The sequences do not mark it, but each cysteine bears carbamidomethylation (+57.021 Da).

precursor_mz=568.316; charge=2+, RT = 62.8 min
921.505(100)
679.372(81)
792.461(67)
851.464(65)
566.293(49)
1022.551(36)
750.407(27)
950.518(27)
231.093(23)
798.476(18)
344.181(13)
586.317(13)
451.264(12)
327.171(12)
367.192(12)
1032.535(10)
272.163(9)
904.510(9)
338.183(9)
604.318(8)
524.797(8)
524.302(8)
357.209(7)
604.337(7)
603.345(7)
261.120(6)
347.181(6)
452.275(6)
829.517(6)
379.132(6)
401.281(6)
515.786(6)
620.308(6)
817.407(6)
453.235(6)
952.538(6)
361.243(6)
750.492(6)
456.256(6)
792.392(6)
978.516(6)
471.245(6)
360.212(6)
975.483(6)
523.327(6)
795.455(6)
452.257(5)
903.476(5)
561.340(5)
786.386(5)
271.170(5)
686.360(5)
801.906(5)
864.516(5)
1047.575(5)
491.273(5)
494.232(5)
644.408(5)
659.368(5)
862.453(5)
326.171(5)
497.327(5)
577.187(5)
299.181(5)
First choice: LTELLDLYR, 99%
Modifications: none; Formula: C52H86N12O16; Calculated mass: 1134.6285 Da; Intensity explained: 44%; Organism: Homo sapiens; Order not fixed by the main ion series: Y8-R9
Fragment matches: {"b3-18": 326.17, "y2": 338.18, "b3": 344.18, "y3": 451.26, "internal-ELLD": 471.25, "y4": 566.29, "y5": 679.37, "y6": 792.46, "y7": 921.51, "y8": 1022.55}

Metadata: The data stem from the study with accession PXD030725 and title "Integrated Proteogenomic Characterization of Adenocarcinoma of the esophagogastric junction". The specimen is from Homo sapiens. Conditions of this sample: material: esophagogastric junction tissue. The proteins were cleaved with trypsin. The measurements were made on autoflex.